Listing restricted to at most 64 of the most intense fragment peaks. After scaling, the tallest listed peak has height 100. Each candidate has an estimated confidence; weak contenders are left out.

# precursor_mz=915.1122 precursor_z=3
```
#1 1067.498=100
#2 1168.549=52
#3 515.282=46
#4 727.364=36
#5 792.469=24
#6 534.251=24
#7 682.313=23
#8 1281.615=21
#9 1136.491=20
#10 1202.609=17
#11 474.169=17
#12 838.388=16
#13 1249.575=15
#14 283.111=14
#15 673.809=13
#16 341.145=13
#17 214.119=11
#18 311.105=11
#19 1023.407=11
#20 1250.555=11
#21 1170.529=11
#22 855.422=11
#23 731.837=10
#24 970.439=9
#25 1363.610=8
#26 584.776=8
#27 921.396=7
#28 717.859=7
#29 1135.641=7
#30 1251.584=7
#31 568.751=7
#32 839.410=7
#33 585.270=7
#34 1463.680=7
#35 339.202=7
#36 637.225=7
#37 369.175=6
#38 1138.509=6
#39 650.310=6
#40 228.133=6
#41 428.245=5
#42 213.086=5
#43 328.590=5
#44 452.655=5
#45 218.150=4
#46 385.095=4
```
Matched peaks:
y(2) +AK	218.150
y(5) +PEA	515.282
y(7) +PD	727.364
y(8) +Q	855.422
y(9) +D	970.439
y(10) +P	1067.498
y(10)^2	534.251
y(11) +T	1168.549
y(11)^2	584.776
y(12) +I	1281.615
b(2) +M(ox)Y	311.105
b(3) +Y	474.169
b(4) +Y	637.225
b(7) +KEE	1023.407
b(8) +L	1136.491
b(8)^2	568.751
b(9) +I	1249.575
b(10) +N	1363.610
b(10)^2	682.313
b(11)^2 +V	731.837
y(8)-17	838.388
b(10)-17^2	673.809
a(2)	283.111
PD internal	213.086
NV internal	214.119
IN internal	228.133
PDQ internal	341.145
PEAA internal	369.175
Candidate sequences: {"M(ox)YYYKEELINVITPDQPDPEAAK": "99%"}
Calculated monoisotopic mass: 2742.3098 Da
Backbone bonds with an ion: 15 of 22
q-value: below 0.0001
Species: Bacillus atrophaeus

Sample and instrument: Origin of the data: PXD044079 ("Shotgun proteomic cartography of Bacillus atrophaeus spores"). Origin (species): Bacillus atrophaeus ATCC 9372. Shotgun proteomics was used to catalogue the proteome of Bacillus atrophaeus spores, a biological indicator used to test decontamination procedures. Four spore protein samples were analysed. Experimental condition: strain: ATCC 9372; material: spores; extract: SDS-PAGE single band, trypsin digest. Digestion enzyme: trypsin. Analysis was carried out on Q Exactive HF.